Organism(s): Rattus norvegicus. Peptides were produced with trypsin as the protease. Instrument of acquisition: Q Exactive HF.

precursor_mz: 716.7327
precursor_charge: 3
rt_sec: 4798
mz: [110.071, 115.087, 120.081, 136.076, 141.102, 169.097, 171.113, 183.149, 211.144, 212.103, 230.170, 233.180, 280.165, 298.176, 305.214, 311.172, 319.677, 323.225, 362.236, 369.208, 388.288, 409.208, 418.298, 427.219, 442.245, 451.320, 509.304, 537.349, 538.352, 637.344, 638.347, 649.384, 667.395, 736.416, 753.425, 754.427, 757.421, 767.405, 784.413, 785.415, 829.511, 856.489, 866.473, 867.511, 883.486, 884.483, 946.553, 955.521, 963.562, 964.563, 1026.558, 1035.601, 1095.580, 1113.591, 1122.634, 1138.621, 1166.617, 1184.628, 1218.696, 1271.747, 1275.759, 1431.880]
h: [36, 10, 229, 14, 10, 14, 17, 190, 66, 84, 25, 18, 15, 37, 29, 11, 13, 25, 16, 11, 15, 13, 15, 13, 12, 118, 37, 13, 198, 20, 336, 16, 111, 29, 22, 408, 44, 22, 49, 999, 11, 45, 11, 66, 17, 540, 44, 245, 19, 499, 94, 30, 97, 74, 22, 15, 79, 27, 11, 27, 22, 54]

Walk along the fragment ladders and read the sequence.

Precursor: m/z 716.7327; charge: 3+; neutral mass: 2147.176 Da.

Here is the y series, read from the C-terminus and starting from water plus a proton (19.018):
y1 451.320: +432.302 = K(+304.21)
y2 538.352: +87.032 = S
y3 667.395: +129.043 = E
y4 754.427: +87.032 = S
y5 867.511: +113.084 = L/I
y6 964.563: +97.052 = P
y7 1035.601: +71.038 = A
y8 1122.634: +87.033 = S
MH+ minus the last y ion: 1025.55 = an unread stretch

b series from the N-terminal end, starting value H+ (1.007):
b1 362.236: +361.229 = G with the terminal +304.21
b2 509.304: +147.068 = F
b3 638.347: +129.043 = E
b4 785.415: +147.068 = F
b5 884.483: +99.068 = V
b6 955.521: +71.038 = A
b7 1026.558: +71.037 = A
b8 1113.591: +87.033 = S
b9 1184.628: +71.037 = A

Result: [TMTpro]-GFEFVAASAPISESK[TMTpro], 2147.176 Da (calculated). The ladders do not distinguish L from I.

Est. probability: 0.99
Assigned peaks: 785.415 is b4, 884.483 is b5, 964.563 is y6, 754.427 is y4, 638.347 is b3, 955.521 is b6, 120.081 is imm. F, 538.352 is y2, 183.149 is internal PI-CO, 451.320 is y1, 667.395 is y3, 1095.580 is b8-H2O, 1026.558 is b7, 1166.617 is b9-H2O, 1113.591 is b8, 867.511 is y5, 211.144 is internal PI, 856.489 is a5, 757.421 is a4, 946.553 is y6-H2O, 509.304 is b2, 298.176 is internal PIS, 1035.601 is y7, 736.416 is y4-H2O, 305.214 is whole tag, 1184.628 is b9, 1122.634 is y8, 767.405 is b4-H2O, 171.113 is internal VA, 649.384 is y3-H2O, 362.236 is b1, 280.165 is internal PIS-H2O, 169.097 is internal AP, 427.219 is internal PISE, 369.208 is y4-NH3++, 866.473 is b5-H2O, 141.102 is internal AP-CO